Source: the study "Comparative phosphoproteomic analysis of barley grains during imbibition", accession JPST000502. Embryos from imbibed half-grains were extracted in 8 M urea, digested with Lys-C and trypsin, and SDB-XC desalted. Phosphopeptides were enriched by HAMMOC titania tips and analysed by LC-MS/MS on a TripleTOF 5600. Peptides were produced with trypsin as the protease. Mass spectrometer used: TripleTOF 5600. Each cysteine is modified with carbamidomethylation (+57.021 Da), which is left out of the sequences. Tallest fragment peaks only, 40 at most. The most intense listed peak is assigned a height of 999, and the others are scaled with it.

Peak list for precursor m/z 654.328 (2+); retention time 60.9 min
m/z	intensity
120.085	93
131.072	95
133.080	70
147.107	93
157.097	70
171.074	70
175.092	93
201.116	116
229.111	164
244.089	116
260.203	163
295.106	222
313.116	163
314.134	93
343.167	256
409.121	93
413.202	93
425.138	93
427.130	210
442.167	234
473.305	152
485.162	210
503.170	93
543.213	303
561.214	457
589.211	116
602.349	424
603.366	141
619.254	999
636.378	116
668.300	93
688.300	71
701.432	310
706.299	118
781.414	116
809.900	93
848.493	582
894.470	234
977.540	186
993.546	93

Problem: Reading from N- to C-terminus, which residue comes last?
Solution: K, lysine.

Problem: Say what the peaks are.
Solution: 473.305 y4; 602.349 y5; 701.432 y6; 848.493 y7; 977.540 y8; 706.299 b6; 313.116 b3-H2O; 688.300 b6-H2O

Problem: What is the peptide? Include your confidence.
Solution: ESNEFVENVLK
P(correct): 0.99
Close rivals: nothing close